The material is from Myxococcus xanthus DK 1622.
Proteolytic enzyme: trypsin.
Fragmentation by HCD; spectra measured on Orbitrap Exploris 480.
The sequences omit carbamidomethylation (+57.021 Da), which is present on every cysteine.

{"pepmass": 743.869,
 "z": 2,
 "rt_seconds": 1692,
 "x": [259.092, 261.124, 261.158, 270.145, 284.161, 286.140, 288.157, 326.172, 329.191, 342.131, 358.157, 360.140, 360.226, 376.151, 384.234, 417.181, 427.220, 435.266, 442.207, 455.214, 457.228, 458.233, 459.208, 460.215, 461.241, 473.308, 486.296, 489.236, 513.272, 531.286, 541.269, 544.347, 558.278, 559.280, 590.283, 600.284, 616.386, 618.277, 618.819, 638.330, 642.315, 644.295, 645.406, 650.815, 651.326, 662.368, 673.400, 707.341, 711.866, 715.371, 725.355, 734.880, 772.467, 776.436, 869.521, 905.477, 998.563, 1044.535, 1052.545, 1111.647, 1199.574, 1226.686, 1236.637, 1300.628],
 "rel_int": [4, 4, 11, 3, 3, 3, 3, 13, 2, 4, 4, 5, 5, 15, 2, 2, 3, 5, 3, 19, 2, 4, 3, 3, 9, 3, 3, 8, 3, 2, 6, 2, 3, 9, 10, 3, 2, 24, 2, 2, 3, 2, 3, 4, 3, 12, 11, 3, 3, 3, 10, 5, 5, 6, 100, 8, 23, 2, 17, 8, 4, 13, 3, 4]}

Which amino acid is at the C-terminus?
Lysine (K).

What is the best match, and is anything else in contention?
SVTM[+15.9949]FEMTALVNK - confident, 99%

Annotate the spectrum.
1052.545 -> y9, 261.158 -> y2, 905.477 -> y8, 776.436 -> y7, 360.226 -> y3, 650.815 -> y11(2+), 1300.628 -> y11, 1199.574 -> y10, 288.157 -> b3, 1236.637 -> y11-CH4SO, 600.284 -> y10(2+), 642.315 -> y11-NH3(2+), 473.308 -> y4, 711.866 -> precursor-CH4SO(2+), 270.145 -> b3-H2O, 417.181 -> b4-H2O, 618.819 -> y11-CH4SO(2+), 544.347 -> y5
Likely also present: YPDLEPVGGALTVR, 2+, precursor 743.90. Ions: 261.124 -> b2, 376.151 -> b3, 489.236 -> b4, 618.277 -> b5, 673.400 -> y7, 772.467 -> y8, 869.521 -> y9, 998.563 -> y10, 1111.647 -> y11